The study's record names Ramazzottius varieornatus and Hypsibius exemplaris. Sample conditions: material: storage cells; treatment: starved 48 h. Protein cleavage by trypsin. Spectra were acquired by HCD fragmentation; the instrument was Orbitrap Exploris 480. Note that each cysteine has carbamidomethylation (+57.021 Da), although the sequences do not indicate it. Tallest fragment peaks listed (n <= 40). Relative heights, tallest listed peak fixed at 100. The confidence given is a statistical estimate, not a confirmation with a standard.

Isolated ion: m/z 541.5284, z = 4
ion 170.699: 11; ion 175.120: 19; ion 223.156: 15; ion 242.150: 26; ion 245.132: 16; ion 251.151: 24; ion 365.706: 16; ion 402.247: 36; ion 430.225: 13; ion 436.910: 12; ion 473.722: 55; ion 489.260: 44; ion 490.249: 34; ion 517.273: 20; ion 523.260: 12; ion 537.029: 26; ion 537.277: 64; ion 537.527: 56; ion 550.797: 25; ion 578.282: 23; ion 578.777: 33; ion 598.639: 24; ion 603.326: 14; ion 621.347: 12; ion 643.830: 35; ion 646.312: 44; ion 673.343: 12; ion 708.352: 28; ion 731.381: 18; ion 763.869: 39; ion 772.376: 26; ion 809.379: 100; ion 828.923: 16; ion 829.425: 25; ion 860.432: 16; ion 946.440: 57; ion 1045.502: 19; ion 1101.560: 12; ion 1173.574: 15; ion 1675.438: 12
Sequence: QQLHIQELQVHYEDVQR (0.99)
Modified residues: none | Calculated monoisotopic mass: 2162.0869 Da | Error: -1.1 ppm | Share of listed intensity explained: 95% | Bond coverage: 13 of 16 | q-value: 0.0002
What each peak is:
ion 170.699: 11 [unknown]; ion 175.120: 19 [y1]; ion 223.156: 15 [internal LH-CO]; ion 242.150: 26 [internal QL]; ion 245.132: 16 [b4-H2O++]; ion 251.151: 24 [internal LH]; ion 365.706: 16 [b6-H2O++]; ion 402.247: 36 [y3]; ion 430.225: 13 [b7-H2O++]; ion 436.910: 12 [unknown]; ion 473.722: 55 [y7++]; ion 489.260: 44 [b4-H2O]; ion 490.249: 34 [b4-NH3]; ion 517.273: 20 [y4]; ion 523.260: 12 [y8++]; ion 537.029: 26 [precursor-H2O++++]; ion 537.277: 64 [precursor-NH3++++]; ion 537.527: 56 [precursor-NH3++++ M+1]; ion 550.797: 25 [b9-H2O++]; ion 578.282: 23 [y9-H2O++]; ion 578.777: 33 [y9-NH3++]; ion 598.639: 24 [y14+++]; ion 603.326: 14 [b5-NH3]; ion 621.347: 12 [unknown]; ion 643.830: 35 [y10++]; ion 646.312: 44 [y5]; ion 673.343: 12 [unknown]; ion 708.352: 28 [y11++]; ion 731.381: 18 [b6-NH3]; ion 763.869: 39 [y12-NH3++]; ion 772.376: 26 [y12++]; ion 809.379: 100 [y6]; ion 828.923: 16 [y13++]; ion 829.425: 25 [y13++ M+1]; ion 860.432: 16 [b7-NH3]; ion 946.440: 57 [y7]; ion 1045.502: 19 [y8]; ion 1101.560: 12 [b9-NH3]; ion 1173.574: 15 [y9]; ion 1675.438: 12 [unknown]